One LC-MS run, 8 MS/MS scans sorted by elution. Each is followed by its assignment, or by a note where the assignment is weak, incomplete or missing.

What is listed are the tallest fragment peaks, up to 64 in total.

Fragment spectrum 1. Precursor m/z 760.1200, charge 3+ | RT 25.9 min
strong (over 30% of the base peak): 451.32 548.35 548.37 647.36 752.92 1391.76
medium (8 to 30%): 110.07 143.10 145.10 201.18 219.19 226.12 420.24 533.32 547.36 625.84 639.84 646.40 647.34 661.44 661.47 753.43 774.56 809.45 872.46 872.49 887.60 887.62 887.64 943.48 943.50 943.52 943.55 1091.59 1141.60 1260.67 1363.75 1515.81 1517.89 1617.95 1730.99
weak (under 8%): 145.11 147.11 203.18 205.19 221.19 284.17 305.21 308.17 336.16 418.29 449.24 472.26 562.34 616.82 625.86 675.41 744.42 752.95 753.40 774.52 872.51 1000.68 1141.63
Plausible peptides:
* [+304.2054]-DINPQAPTHILIIPK[+304.2054] - near certain
Cleavages seen: 13 of 14
Ion assignments: imm H (110.07) | int PQ (226.12) | whole tag (305.21) | int PTH (336.16) | b1 (420.24) | y1 (451.32) | b2 (533.32) | y2 (548.37) | b9 2+ (639.84) | b3 (647.36) | y3 (661.44) | b4 (744.42) | b11 2+ (752.92) | y4 (774.52) | b12 2+ (809.45) | b5 (872.49) | y5 (887.62) | b6 (943.52) | b8 (1141.63) | b9-H2O (1260.67) | b10 (1391.76) | b12 (1617.95) | b13 (1730.99)

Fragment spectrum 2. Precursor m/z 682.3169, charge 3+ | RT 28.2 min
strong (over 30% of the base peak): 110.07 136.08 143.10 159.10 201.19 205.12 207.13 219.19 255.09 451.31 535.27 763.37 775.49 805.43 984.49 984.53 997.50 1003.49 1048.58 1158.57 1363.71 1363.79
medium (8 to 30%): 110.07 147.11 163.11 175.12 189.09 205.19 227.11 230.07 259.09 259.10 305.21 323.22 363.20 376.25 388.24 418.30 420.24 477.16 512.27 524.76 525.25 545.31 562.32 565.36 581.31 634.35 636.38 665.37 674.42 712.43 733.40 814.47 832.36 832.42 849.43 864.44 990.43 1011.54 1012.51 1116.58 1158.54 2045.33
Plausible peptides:
* [+304.2054]-DDLDSFPM[+15.9949]AIQESTR - very likely
Cleavages seen: 6 of 14
Ion assignments: y1 (175.12) | y3 (363.20) | b1 (420.24) | y9 2+ (524.76) | b2 (535.27) | b4 (763.37)

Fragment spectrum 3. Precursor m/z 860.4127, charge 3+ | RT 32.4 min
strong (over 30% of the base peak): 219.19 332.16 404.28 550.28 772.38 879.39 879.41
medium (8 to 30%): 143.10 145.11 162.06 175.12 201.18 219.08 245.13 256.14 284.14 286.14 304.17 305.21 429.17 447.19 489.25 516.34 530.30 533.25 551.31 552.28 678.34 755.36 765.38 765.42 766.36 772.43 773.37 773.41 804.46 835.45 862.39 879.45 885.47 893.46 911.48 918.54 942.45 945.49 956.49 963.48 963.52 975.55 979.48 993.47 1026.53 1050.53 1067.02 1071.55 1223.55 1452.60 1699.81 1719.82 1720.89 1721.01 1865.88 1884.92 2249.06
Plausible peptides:
* [+304.2054]-VQDSTQSNGDGDDALPWWQR - very likely
Cleavages seen: 9 of 19
Ion assignments: y1 (175.12) | y3 2+ (245.13) | whole tag (305.21) | b1 (404.28) | y3 (489.25) | y5-NH3 (755.36) | y5 (772.38) | b5 (835.45) | y6 (885.47) | b6-H2O (945.49) | b6 (963.52) | b7 (1050.53) | y8 (1071.55)

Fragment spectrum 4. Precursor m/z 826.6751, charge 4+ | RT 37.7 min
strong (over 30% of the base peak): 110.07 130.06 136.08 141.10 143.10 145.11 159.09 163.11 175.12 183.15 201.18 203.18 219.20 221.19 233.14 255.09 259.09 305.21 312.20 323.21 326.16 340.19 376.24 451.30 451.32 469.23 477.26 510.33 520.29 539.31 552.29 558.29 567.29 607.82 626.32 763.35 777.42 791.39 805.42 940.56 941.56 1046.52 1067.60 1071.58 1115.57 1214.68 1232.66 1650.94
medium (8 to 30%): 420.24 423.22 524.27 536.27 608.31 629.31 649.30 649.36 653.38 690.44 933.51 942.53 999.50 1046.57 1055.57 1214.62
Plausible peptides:
* [+304.2054]-AYHEQLSVPEITNAVFEPSSMM[+15.9949]AK[+304.2054] - toss-up
* [+304.2054]-AYHEQLSVPEITNAVFEPSSM[+15.9949]MAK[+304.2054] - toss-up
From protein: Tubulin alpha chain (Ahy_B10g106512, A0A444XB67)
Ion assignments for the leading candidate: imm H (110.07) | imm Y (136.08) | y1 (451.32) | y7 2+ (536.27) | b2 (539.31) | b7-H2O 2+ (558.29) | b7 2+ (567.29) | b8-H2O 2+ (607.82) | b8-NH3 2+ (608.31) | b11-H2O 2+ (777.42) | b4 (805.42) | b6 (1046.57) | b7-H2O (1115.57) | b8-H2O (1214.62) | b8 (1232.66)

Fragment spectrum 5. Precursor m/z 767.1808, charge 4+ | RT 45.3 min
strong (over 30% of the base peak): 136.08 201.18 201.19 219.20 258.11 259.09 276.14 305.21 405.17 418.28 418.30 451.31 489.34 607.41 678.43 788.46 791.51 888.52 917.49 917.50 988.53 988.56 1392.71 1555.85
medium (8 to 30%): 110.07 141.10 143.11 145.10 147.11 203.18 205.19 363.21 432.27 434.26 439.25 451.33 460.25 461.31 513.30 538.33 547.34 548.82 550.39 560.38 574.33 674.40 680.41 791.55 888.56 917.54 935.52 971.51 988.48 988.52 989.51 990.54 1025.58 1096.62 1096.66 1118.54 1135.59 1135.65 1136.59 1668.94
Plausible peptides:
* [+304.2054]-ELVLEHAPPPPAIAEYATANLIK[+304.2054] - very likely
Cleavages seen: 8 of 22
Ion assignments: imm H (110.07) | imm Y (136.08) | y1 (451.31) | b6 2+ (513.30) | b2 (547.34) | b7 2+ (548.82) | y4 (791.51) | b5 (888.52) | b6 (1025.58) | b7 (1096.62) | b12 (1555.85) | b13 (1668.94)
Apparently also in the isolation window: [+304.2054]-LAANNEAFQEIIAGVK[+304.2054] [z=3] - b4 (674.40) | b6 (917.49) | b7 (988.52) | b8 (1135.59)

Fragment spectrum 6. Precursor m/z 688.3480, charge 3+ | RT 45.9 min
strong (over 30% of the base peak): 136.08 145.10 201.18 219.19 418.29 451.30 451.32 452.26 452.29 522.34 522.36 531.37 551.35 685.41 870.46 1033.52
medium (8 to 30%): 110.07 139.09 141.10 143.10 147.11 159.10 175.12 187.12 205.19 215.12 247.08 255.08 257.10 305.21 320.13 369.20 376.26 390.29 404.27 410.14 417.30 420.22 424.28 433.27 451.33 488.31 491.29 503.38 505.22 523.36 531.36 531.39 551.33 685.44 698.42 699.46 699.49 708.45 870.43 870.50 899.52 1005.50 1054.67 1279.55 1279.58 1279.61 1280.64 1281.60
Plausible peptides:
* [+304.2054]-FVFGDYMDVYAK[+304.2054] - near certain
Cleavages seen: 10 of 11 | From protein: aminocyclopropanecarboxylate oxidase (Ahy_A07g033775, A0A445CAG0)
Ion assignments: imm Y (136.08) | int FGD (320.13) | int DYM (410.14) | a1 (424.28) | y1 (451.32) | b1 (452.29) | y2 (522.36) | a2 (523.36) | b2 (551.35) | y3 (685.41) | b3 (698.42) | b5 (870.46) | y5 (899.52) | b6 (1033.52) | b8 (1279.61)

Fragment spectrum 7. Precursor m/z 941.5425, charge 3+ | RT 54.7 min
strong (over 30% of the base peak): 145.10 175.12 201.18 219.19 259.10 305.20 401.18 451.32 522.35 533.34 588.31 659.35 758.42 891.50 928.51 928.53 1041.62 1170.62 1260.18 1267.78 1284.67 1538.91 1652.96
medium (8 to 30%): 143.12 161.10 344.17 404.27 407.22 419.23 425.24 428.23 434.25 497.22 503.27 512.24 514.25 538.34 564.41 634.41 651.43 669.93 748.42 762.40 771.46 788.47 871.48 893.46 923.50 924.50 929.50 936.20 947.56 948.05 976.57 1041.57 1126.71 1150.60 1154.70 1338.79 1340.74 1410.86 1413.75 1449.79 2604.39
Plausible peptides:
* [+304.2054]-VEVRPGLVLAAENELGIVAGLQDR - near certain
Cleavages seen: 12 of 23
Ion assignments: y1 (175.12) | y3-NH3 (401.18) | y4-NH3 (514.25) | y5 (588.31) | b9 2+ (634.41) | y6 (659.35) | b10 2+ (669.93) | y7 (758.42) | b4-NH3 (771.46) | y8 (871.48) | b14 2+ (891.50) | y9 (928.51) | b15 2+ (948.05) | b16 2+ (976.57) | y10 (1041.62) | y12 (1284.67) | y13 (1413.75) | b12 (1538.91) | b13 (1652.96)

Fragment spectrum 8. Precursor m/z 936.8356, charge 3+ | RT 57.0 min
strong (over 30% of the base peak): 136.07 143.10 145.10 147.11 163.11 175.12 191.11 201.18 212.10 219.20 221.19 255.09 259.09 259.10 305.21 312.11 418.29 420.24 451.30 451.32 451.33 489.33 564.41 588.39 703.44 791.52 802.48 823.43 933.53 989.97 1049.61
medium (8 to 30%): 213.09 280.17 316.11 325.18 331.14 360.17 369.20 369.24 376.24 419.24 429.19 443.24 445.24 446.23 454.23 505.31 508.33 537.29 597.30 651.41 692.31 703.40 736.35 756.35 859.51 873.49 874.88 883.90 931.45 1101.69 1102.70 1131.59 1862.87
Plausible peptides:
* [+304.2054]-ALVDVMESLSGDADPGGVGGLIK[+304.2054] - very likely
Cleavages seen: 7 of 22 | From protein: 1,3-beta-glucan synthase (Ahy_A03g014009, A0A445DWY8)
Ion assignments: y1 (451.32) | b2 (489.33) | y2 (564.41) | b4 (703.44) | y5 (791.52) | b6 (933.53) | y9 (1101.69) | b8-H2O (1131.59)

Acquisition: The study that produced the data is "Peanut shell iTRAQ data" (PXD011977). Sample from Arachis hypogaea. Sample details: run type: fraction series; material: shell; extract: high-pH reversed-phase peptide fraction; itraq channels: mixed treatment conditions. Protease: trypsin. For these measurements the instrument was TripleTOF 5600.